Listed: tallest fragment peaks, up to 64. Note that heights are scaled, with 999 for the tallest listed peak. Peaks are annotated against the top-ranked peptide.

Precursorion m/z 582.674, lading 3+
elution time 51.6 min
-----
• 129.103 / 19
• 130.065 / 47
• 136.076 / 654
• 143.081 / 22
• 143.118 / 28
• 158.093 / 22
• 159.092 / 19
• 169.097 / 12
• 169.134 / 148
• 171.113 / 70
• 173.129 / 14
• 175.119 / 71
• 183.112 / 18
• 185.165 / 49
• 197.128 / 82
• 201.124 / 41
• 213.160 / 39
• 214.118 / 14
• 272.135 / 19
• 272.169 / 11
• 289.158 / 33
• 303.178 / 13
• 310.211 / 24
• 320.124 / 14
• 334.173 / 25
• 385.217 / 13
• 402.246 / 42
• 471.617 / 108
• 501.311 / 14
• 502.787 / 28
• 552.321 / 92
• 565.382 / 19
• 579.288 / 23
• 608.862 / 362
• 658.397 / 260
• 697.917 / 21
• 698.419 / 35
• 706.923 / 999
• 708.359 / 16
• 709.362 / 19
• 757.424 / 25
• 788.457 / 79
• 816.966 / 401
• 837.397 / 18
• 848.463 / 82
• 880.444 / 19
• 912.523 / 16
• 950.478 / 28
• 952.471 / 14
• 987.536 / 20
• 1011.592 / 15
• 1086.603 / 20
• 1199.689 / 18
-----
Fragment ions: 175.119 is y1; 402.246 is y4; 501.311 is y5; 848.463 is y8; 502.787 is y9(2+); 552.321 is y10(2+); 608.862 is y11(2+); 658.397 is y12(2+); 706.923 is y13(2+); 471.617 is y13(3+); 788.457 is y14(2+); 816.966 is y15(2+); 171.113 is b2; 334.173 is b3; 158.093 is y1-NH3; 272.135 is y3-NH3; 385.217 is y4-NH3; 987.536 is y9-NH3; 1086.603 is y10-NH3; 1199.689 is y11-NH3; 697.917 is y13-H2O(2+); 143.118 is a2; 169.134 is int. PV-CO; 185.165 is int. VL-CO; 197.128 is int. PV; 213.160 is int. VL; 310.211 is int. PVL; 565.382 is int. PVLVR; 136.076 is imm. Y; 698.419 is y13-H2O(2+) M+1
Likeliest peptide: IGYPVLVRPSYVLGGR (0.99)
Modified residues: none
Formula: C82H132N22O20
Calculated monoisotopic mass: 1744.9988 Da
Bond coverage: 11 of 15
Observed mass: 1745.000 Da

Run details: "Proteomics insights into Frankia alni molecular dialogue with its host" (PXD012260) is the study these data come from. The biological material was derived from Frankia alni ACN14a. The sample: strain: ACN14a. Enzyme used for proteolysis: trypsin. What were the spectra measured on? Q Exactive.